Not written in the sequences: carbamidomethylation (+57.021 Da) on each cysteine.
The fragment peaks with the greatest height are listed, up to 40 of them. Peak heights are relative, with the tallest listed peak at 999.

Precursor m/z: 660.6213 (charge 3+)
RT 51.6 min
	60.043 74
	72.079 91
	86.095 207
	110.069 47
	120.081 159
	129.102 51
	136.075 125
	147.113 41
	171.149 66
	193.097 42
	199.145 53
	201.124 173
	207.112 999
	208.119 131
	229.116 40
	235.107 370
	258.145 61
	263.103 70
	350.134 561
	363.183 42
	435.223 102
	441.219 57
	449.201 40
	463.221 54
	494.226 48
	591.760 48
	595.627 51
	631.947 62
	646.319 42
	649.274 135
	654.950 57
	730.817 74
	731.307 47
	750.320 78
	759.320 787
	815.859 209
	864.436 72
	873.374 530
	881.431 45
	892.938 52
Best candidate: SFDIGYDGEDHHIMSEK [firm]
Modified residues: none
Mass error: +2.7 ppm
Explained intensity: 88%
Cleavages seen: 10 of 16
Protein match: Uncharacterized protein (HFX_5226, I3R9Z8)
Protein positions: 41-57
Observed mass: 1978.842 Da
Order not shown by the fragments: S1-F2, G8-D10, H11-I13, S15-E16
Peak assignments: 60.043 a(1) | 86.095 immonium L/I | 110.069 immonium H | 120.081 immonium F | 129.102 y(1)-H2O | 136.075 immonium Y | 147.113 y(1) | 201.124 int DI-CO | 207.112 a(2) | 229.116 int DI | 235.107 b(2) | 258.145 y(2)-H2O | 263.103 int FD | 350.134 b(3) | 363.183 y(3) | 435.223 a(4) | 441.219 y(7)++ | 449.201 int DIGY | 463.221 b(4) | 494.226 y(4) | 591.760 y(10)++ | 649.274 y(11)++ | 654.950 precursor-NH3+++ | 730.817 y(12)++ | 750.320 y(13)-H2O++ | 759.320 y(13)++ | 815.859 y(14)++ | 873.374 y(15)++ | 881.431 y(7)

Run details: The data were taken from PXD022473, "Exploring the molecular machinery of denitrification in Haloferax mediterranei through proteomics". Biological source: Haloferax mediterranei ATCC 33500. Enzyme used for proteolysis: trypsin. Fragmentation used: CID.